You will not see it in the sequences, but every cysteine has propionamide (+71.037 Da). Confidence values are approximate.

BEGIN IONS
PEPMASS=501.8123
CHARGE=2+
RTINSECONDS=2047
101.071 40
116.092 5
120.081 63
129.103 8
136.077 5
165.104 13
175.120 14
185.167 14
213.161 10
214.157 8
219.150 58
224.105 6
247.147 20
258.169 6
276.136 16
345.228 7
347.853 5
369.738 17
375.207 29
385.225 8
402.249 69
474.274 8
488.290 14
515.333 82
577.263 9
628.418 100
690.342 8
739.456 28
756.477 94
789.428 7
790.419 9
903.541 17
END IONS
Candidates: {"VFQLIGGLR": "99%"}
Modifications: none
Molecular formula: C47H79N13O11
Precursor mass error: +7.8 ppm
Intensity explained: 84%
Bonds covered: 7 of 8
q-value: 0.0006
Source protein: Inosine-5'-monophosphate dehydrogenase (guaB, A0A1M6CIL3)
Residues: 430-438
Neutral mass: 1001.610 Da
Peaks accounted for: 175.120 y1; 345.228 y3; 402.249 y4; 515.333 y5; 258.169 y5^2; 628.418 y6; 756.477 y7; 903.541 y8; 247.147 b2; 375.207 b3; 488.290 b4; 385.225 y4-NH3; 739.456 y7-NH3; 219.150 a2; 276.136 internal FQ; 101.071 imm. Q; 120.081 imm. F

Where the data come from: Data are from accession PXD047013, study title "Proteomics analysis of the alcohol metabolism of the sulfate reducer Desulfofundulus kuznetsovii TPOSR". The specimen is from Desulfofundulus sp. TPOSR. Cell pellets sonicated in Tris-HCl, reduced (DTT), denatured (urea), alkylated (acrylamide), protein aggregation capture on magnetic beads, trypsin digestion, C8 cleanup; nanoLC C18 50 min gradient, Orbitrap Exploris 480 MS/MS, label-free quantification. The sample: strain: TPOSR (DSM 110707); genome: GCF_011393055.1; material: cells; treatment: lactate (20 mM) as electron donor; time: mid-exponential phase. The proteins had been digested by trypsin. For these measurements the instrument was Orbitrap Exploris 480 and fragmentation was done by HCD.